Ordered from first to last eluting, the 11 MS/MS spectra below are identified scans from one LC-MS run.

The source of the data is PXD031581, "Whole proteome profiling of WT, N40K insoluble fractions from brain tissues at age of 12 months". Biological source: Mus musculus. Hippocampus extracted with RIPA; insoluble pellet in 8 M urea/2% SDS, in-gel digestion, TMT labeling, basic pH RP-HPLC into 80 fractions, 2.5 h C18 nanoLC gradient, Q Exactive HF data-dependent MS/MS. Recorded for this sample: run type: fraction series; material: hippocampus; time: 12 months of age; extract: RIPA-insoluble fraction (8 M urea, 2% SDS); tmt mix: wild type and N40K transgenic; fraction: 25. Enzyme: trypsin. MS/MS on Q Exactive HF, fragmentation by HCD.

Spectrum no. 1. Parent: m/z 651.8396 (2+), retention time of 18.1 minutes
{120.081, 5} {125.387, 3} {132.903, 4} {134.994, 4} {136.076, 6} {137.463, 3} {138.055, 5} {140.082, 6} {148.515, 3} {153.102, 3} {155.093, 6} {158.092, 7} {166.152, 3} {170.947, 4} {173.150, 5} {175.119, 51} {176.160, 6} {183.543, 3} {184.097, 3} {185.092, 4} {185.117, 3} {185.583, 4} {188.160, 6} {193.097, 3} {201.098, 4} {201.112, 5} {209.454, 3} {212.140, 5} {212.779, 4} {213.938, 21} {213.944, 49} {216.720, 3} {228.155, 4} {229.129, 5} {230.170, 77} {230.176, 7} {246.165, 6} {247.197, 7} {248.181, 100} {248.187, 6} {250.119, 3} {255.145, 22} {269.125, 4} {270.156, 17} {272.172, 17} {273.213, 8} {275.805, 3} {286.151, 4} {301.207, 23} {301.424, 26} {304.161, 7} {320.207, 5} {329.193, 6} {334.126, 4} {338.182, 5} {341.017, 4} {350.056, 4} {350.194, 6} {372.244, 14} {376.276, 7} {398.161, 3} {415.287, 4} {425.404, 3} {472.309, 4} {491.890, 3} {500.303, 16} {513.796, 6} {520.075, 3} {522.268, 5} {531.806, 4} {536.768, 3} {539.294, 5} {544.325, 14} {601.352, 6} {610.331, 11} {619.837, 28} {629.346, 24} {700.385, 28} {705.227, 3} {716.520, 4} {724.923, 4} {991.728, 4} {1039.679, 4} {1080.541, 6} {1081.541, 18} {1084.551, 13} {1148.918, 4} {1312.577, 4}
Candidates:
  [+229.1629]-AAQEAPSM[+15.9949]PR	secure, 99%
Modified residues: a TMT 6/10/11-plex tag on the N-terminus and oxidation on M8
Peaks accounted for:
  158.092 y1-NH3
  175.119 y1
  230.170 whole tag
  255.145 y2-NH3
  272.172 y2
  273.213 a1
  301.207 b1
  372.244 b2
  472.309 a3
  500.303 b3
  539.294 y5-CH4SO
  601.352 a4
  610.331 y6-CH4SO
  619.837 parent-CH4SO^2
  629.346 b4
  700.385 b5

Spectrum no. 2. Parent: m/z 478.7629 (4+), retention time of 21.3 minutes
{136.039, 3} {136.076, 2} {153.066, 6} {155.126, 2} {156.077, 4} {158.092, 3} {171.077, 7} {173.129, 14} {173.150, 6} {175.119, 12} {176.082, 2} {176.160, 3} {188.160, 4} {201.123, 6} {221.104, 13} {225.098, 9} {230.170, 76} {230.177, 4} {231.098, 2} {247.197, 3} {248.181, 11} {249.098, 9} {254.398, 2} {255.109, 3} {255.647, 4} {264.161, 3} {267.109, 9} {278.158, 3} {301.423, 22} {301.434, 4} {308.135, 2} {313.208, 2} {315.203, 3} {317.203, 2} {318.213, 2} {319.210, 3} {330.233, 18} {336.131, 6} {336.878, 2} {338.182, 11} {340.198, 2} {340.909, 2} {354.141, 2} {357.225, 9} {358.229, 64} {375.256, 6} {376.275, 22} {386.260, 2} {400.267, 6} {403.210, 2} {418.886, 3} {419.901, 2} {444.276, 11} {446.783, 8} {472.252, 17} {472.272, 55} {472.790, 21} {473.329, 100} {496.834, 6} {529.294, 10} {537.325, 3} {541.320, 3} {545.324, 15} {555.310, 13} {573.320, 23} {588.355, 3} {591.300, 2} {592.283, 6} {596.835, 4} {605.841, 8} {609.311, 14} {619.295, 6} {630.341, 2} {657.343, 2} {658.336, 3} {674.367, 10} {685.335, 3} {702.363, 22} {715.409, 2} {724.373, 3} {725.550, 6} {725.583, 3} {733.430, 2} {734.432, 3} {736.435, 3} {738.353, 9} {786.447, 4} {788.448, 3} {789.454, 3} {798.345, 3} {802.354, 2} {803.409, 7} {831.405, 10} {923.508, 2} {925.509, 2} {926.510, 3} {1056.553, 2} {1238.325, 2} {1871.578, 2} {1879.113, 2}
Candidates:
  [+229.1629]-QNTEEHSLRDPK[+229.1629]	secure, 99%
Modified residues: a TMT 6/10/11-plex tag on the N-terminus and a TMT 6/10/11-plex tag on K12
Peaks accounted for:
  173.129 int. SL-CO
  201.123 int. SL
  225.098 int. HS
  230.170 whole tag
  231.098 int. TE
  249.098 int. EH-H2O
  267.109 int. EH
  330.233 a1
  336.131 int. EHS-H2O
  338.182 int. HSL
  354.141 int. EHS
  357.225 int. SLR
  358.229 b1
  376.275 y1
  444.276 a2
  472.252 int. SLRD
  472.272 b2
  472.790 y6^2
  473.329 y2
  541.320 y7^2
  545.324 a3
  555.310 b3-H2O
  573.320 b3
  588.355 y3
  596.835 y8-H2O^2
  605.841 y8^2
  674.367 a4
  685.335 b4-NH3
  702.363 b4
  803.409 a5
  831.405 b5

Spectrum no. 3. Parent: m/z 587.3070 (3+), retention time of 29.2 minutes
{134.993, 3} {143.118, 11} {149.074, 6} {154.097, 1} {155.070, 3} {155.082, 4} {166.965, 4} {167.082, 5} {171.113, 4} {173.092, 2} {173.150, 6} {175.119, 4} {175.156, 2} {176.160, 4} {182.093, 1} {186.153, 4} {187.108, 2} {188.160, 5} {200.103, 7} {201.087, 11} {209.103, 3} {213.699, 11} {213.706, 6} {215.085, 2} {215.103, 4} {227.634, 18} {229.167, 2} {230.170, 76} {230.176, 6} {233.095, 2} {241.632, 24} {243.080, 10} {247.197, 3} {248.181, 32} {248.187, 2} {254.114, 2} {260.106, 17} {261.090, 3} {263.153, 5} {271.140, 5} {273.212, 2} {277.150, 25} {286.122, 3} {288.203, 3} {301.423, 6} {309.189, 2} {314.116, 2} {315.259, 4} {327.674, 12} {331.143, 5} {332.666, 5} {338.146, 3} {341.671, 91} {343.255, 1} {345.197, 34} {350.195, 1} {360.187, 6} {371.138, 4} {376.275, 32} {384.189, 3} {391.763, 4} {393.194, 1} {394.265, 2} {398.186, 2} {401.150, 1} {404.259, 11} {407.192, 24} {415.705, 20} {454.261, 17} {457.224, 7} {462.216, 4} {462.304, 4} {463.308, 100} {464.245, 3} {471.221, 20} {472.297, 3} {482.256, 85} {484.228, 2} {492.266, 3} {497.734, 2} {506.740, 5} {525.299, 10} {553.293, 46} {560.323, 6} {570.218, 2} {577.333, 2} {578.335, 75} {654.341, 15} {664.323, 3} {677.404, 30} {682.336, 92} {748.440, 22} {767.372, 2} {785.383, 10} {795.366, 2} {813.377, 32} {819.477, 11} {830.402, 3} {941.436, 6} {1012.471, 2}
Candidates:
  [+229.1629]-DHAEMQAAVDSK[+229.1629]	secure, 99%
Modified residues: a TMT 6/10/11-plex tag on the N-terminus and a TMT 6/10/11-plex tag on K12
Peaks accounted for:
  143.118 int. AV-CO
  171.113 int. AV
  173.092 int. AE-CO
  187.108 int. VD-CO
  200.103 int. QA
  201.087 int. AE
  209.103 int. HA
  215.103 int. VD
  230.170 whole tag
  233.095 int. EM-CO
  241.632 b2^2
  243.080 int. EM-H2O
  260.106 int. MQ
  261.090 int. EM
  271.140 int. QAA
  277.150 b3^2
  331.143 int. MQA
  332.666 b4-H2O^2
  338.146 int. HAE
  341.671 b4^2
  345.197 b1
  376.275 y1
  398.186 b5-H2O^2
  407.192 b5^2
  454.261 a2
  462.216 b6-H2O^2
  463.308 y2
  464.245 b2-H2O
  471.221 b6^2
  482.256 b2
  497.734 b7-H2O^2
  506.740 b7^2
  525.299 a3
  553.293 b3
  560.323 y3-H2O
  578.335 y3
  654.341 a4
  664.323 b4-H2O
  677.404 y4
  682.336 b4
  748.440 y5
  785.383 a5
  795.366 b5-H2O
  813.377 b5
  819.477 y6
  941.436 b6
  1012.471 b7

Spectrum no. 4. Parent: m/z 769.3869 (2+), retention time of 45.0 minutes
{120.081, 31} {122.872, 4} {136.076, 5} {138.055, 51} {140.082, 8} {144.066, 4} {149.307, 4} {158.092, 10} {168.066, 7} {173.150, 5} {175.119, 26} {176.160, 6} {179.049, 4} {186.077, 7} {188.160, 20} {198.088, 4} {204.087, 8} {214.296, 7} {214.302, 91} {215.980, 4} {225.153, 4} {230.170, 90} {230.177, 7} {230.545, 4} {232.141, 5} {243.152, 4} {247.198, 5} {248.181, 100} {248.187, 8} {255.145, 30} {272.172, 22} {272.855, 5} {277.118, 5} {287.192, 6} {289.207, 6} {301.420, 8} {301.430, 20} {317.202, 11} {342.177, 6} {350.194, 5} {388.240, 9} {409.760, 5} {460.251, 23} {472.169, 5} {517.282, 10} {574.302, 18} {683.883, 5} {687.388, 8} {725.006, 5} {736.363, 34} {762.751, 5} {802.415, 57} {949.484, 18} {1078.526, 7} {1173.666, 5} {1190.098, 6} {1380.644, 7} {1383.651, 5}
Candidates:
  [+229.1629]-SAEGLDFETSPR	secure, 99%
Modified residues: a TMT 6/10/11-plex tag on the N-terminus
Peaks accounted for:
  120.081 F immonium
  158.092 y1-NH3
  175.119 y1
  230.170 whole tag
  255.145 y2-NH3
  272.172 y2
  289.207 a1
  317.202 b1
  342.177 y3-NH3
  388.240 b2
  460.251 y4
  517.282 b3
  574.302 b4
  687.388 b5
  736.363 y6
  802.415 b6
  949.484 b7
  1078.526 b8

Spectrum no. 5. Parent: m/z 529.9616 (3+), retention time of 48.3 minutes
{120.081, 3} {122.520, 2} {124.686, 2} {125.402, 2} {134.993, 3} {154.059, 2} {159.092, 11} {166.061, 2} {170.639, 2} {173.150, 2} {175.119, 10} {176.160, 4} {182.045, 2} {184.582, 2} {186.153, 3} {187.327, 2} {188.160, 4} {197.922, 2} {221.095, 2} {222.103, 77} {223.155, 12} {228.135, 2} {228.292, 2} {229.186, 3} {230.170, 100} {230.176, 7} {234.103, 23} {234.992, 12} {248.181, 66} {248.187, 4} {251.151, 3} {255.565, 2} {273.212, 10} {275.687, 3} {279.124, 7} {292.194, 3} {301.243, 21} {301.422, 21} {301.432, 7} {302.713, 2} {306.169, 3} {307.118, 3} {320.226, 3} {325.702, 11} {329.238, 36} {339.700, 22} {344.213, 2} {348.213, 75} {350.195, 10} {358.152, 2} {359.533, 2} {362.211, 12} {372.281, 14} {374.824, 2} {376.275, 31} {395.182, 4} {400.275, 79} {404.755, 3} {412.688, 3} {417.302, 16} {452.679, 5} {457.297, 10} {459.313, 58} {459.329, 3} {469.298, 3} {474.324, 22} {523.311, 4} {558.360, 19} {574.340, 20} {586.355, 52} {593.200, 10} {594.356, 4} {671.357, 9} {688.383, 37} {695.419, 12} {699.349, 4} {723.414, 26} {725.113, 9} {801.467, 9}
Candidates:
  [+229.1629]-VAWHINDM[+15.9949]K[+229.1629]	probable, 95%
Modified residues: a TMT 6/10/11-plex tag on the N-terminus, oxidation on M8 and a TMT 6/10/11-plex tag on K9
Peaks accounted for:
  159.092 W immonium
  230.170 whole tag
  301.243 a1
  329.238 b1
  362.211 b4^2
  372.281 a2
  376.275 y1
  395.182 int. AWH
  400.275 b2
  459.313 y2-CH4SO
  523.311 y2
  558.360 a3
  574.340 y3-CH4SO
  586.355 b3
  688.383 y4-CH4SO
  695.419 a4
  723.414 b4
  801.467 y5-CH4SO

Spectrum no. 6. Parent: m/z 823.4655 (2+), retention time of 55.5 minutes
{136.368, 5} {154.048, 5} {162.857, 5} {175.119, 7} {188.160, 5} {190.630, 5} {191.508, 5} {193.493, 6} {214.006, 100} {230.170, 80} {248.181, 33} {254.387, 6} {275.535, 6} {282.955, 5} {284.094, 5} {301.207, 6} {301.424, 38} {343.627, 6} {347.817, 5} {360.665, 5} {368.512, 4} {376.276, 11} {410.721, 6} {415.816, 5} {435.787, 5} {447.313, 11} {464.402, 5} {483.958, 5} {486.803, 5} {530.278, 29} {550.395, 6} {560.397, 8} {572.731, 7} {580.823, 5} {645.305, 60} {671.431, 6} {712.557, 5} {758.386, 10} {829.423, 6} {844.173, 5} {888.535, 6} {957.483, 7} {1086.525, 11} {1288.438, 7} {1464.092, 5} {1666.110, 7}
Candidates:
  [+229.1629]-ANDDIAQEIAK[+229.1629]	secure, 99%
Modified residues: a TMT 6/10/11-plex tag on the N-terminus and a TMT 6/10/11-plex tag on K11
Peaks accounted for:
  230.170 whole tag
  301.207 b1
  376.276 y1
  447.313 y2
  530.278 b3
  560.397 y3
  645.305 b4
  671.431 y4-H2O
  758.386 b5
  829.423 b6
  888.535 y6
  957.483 b7
  1086.525 b8

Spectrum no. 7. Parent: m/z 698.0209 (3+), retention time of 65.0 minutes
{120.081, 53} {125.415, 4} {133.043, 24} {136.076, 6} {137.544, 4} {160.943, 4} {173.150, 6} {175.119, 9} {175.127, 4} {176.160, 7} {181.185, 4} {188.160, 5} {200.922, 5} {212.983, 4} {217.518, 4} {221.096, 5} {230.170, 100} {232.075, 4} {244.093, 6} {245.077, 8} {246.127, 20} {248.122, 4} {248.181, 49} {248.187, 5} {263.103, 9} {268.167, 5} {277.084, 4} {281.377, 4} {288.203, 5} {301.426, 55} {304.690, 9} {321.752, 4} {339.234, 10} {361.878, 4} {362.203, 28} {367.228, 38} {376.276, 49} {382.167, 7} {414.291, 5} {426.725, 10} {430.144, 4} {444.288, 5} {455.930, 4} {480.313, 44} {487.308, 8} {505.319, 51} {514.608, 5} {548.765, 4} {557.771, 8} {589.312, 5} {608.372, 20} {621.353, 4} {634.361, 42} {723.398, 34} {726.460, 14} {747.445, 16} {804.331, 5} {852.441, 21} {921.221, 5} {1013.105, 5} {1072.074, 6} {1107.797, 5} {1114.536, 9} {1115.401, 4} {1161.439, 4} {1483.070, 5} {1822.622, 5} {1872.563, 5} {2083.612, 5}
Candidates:
  [+229.1629]-HLQDEFDAC[+57.0215]LEEK[+229.1629]	secure, 99%
Modified residues: a TMT 6/10/11-plex tag on the N-terminus, carbamidomethylation on C9 and a TMT 6/10/11-plex tag on K13
Peaks accounted for:
  120.081 F immonium
  133.043 C(cam) immonium
  230.170 whole tag
  232.075 int. AC[+57.0215]
  244.093 int. QD
  245.077 int. DE
  263.103 int. FD
  304.690 b3^2
  339.234 a1
  362.203 b4^2
  367.228 b1
  376.276 y1
  426.725 b5^2
  480.313 b2
  487.308 y2-H2O
  505.319 y2
  548.765 b7-H2O^2
  557.771 b7^2
  608.372 b3
  634.361 y3
  723.398 b4
  747.445 y4
  852.441 b5
  1114.536 b7

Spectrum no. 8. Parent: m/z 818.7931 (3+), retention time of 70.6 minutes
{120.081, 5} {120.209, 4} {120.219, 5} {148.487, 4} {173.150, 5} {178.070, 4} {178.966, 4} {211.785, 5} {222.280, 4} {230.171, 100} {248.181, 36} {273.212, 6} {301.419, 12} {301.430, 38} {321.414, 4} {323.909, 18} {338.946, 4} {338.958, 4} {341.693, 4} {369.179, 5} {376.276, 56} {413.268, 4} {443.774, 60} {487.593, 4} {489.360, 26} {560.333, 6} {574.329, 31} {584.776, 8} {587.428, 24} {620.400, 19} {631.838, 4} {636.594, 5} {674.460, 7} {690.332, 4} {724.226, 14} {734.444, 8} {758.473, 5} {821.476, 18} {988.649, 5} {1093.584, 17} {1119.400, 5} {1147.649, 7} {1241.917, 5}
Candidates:
  [+229.1629]-K[+229.1629]SPDFNLTGSQSNMLK[+229.1629]	secure, 99%
Modified residues: a TMT 6/10/11-plex tag on the N-terminus, a TMT 6/10/11-plex tag on K1 and a TMT 6/10/11-plex tag on K16
Peaks accounted for:
  120.081 F immonium
  230.171 whole tag
  376.276 y1
  443.774 b4^2
  489.360 y2
  574.329 b6^2
  587.428 b1
  620.400 y3
  674.460 b2
  734.444 y4
  821.476 y5
  1093.584 y8
  1147.649 b6

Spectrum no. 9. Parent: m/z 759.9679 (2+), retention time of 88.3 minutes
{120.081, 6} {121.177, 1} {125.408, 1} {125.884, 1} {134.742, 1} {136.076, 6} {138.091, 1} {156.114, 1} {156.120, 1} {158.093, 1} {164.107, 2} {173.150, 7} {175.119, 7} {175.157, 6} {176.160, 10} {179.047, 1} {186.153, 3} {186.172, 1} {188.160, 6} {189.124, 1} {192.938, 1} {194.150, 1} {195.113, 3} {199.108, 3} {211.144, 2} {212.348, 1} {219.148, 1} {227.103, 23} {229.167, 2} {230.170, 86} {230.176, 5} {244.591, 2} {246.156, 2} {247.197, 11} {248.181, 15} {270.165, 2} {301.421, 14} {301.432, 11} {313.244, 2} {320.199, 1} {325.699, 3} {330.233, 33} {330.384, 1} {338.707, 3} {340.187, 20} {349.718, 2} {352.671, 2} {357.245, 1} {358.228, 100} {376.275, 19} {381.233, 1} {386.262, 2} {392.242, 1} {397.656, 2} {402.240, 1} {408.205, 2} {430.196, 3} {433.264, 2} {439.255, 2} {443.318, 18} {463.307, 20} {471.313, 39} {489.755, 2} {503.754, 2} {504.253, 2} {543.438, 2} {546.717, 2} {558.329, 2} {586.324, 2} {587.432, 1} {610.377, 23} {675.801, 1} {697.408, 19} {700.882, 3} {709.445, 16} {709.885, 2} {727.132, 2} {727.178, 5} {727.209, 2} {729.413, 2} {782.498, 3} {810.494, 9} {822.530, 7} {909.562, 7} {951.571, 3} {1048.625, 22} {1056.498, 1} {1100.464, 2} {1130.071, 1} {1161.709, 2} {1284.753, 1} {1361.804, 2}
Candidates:
  [+229.1629]-QLPEIVFSK[+229.1629]	secure, 99%
Modified residues: a TMT 6/10/11-plex tag on the N-terminus and a TMT 6/10/11-plex tag on K9
Peaks accounted for:
  120.081 F immonium
  199.108 int. PE-CO
  211.144 int. LP
  227.103 int. PE
  230.170 whole tag
  330.233 a1
  340.187 int. LPE
  358.228 b1
  376.275 y1
  439.255 int. PEIV
  443.318 a2
  463.307 y2
  471.313 b2
  586.324 int. PEIVF
  610.377 y3
  697.408 b4
  709.445 y4
  782.498 a5
  810.494 b5
  822.530 y5
  909.562 b6
  951.571 y6
  1048.625 y7
  1161.709 y8

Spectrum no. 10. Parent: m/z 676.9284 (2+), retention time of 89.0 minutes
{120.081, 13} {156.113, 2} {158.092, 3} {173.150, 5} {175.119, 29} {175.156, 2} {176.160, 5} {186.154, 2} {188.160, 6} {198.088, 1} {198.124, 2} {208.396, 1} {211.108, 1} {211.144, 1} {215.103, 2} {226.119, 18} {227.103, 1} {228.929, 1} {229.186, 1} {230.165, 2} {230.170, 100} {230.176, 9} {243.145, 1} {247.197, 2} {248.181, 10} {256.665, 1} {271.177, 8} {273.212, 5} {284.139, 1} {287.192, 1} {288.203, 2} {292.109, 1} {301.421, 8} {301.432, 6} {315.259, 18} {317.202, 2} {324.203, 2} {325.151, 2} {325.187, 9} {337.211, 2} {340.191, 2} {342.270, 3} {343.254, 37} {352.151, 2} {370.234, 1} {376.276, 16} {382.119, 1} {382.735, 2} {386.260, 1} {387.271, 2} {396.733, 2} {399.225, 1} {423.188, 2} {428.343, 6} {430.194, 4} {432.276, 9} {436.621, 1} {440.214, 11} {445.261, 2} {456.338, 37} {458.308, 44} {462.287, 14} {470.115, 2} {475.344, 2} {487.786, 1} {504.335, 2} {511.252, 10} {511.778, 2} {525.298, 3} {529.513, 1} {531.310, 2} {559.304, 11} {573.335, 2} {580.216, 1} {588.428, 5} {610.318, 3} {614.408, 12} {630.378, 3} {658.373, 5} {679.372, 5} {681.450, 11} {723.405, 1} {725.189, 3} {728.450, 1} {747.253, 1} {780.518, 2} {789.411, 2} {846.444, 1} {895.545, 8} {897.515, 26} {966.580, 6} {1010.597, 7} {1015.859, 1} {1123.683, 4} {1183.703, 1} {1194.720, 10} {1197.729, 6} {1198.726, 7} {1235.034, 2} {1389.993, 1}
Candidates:
  [+229.1629]-LLPQVDAVLR	secure, 99%
Modified residues: a TMT 6/10/11-plex tag on the N-terminus
Peaks accounted for:
  158.092 y1-NH3
  175.119 y1
  230.170 whole tag
  271.177 y2-NH3
  288.203 y2
  315.259 a1
  325.187 int. PQV
  343.254 b1
  387.271 y3
  399.225 int. DAVL
  428.343 a2
  440.214 int. PQVD
  456.338 b2
  458.308 y4
  511.252 int. PQVDA
  573.335 y5
  610.318 int. PQVDAV
  681.450 b4
  780.518 b5
  895.545 b6
  897.515 y8
  966.580 b7
  1010.597 y9

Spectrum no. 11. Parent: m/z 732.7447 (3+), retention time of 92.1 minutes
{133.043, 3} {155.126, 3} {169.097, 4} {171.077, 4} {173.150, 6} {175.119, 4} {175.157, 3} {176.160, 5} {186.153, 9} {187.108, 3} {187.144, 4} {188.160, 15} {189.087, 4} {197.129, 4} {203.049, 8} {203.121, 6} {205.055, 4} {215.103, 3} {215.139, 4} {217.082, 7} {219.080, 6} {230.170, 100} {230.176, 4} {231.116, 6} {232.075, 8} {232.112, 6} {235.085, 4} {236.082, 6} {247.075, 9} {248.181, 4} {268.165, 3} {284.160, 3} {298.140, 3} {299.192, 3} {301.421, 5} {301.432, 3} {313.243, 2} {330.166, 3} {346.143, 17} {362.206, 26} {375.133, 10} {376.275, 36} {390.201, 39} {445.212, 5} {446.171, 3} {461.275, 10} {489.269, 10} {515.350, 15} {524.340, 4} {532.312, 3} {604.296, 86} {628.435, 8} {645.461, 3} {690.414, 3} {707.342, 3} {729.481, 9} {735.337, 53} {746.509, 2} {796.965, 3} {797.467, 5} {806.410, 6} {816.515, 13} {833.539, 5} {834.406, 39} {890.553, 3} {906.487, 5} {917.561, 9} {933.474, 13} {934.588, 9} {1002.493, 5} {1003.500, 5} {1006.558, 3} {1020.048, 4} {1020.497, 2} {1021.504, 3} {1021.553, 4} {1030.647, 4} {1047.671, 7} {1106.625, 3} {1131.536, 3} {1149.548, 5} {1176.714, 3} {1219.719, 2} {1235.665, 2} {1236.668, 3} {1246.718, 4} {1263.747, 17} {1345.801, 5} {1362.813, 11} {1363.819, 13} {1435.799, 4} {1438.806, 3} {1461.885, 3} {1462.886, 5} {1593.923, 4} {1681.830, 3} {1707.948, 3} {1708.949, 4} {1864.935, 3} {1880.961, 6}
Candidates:
  [+229.1629]-C[+57.0215]VDMVVSELTSTIRK[+229.1629]	secure, 99%
Modified residues: a TMT 6/10/11-plex tag on the N-terminus, carbamidomethylation on C1 and a TMT 6/10/11-plex tag on K15
Peaks accounted for:
  133.043 C(cam) immonium
  169.097 int. VS-H2O
  171.077 int. TS-H2O
  187.108 int. VS
  187.144 int. LT-CO
  189.087 int. TS
  197.129 int. LT-H2O
  203.121 int. MV-CO
  215.103 int. VD
  215.139 int. LT
  217.082 int. SE
  219.080 int. DM-CO
  230.170 whole tag
  231.116 int. MV
  247.075 int. DM
  330.166 int. SEL
  346.143 int. VDM
  362.206 a1
  376.275 y1
  390.201 b1
  445.212 int. VDMV
  461.275 a2
  489.269 b2
  515.350 y2-NH3
  524.340 y7^2
  604.296 b3
  628.435 y3-NH3
  645.461 y3
  707.342 a4
  729.481 y4-NH3
  735.337 b4
  746.509 y4
  796.965 y12^2
  797.467 y12^2 isotope
  806.410 a5
  816.515 y5-NH3
  833.539 y5
  834.406 b5
  917.561 y6-NH3
  933.474 b6
  934.588 y6
  1002.493 b7-H2O
  1003.500 b7-H2O isotope
  1020.497 b7
  1021.504 b7 isotope
  1030.647 y7-NH3
  1047.671 y7
  1131.536 b8-H2O
  1149.548 b8
  1176.714 y8
  1246.718 y9-NH3
  1263.747 y9
  1362.813 y10
  1363.819 y10 isotope
  1461.885 y11
  1462.886 y11 isotope
  1707.948 y13
  1708.949 y13 isotope